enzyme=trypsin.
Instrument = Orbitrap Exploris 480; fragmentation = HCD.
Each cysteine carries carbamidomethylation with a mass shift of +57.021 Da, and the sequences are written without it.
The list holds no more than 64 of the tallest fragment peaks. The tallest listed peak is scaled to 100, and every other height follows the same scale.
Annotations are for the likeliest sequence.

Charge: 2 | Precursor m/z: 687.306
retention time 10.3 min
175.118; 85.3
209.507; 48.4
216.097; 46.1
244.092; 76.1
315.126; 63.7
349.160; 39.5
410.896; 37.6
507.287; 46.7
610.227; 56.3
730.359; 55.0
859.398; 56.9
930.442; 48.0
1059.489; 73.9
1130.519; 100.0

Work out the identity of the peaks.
{"y1 +R": 175.12, "y7": 730.36, "y8 +E": 859.40, "y9 +A": 930.44, "y10 +E": 1059.49, "y11 +A": 1130.52, "b2 +NE": 244.09, "b3 +A": 315.13, "a2": 216.10}

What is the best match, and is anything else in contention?
1. NEAEAEANANGQR (confidence 0.99)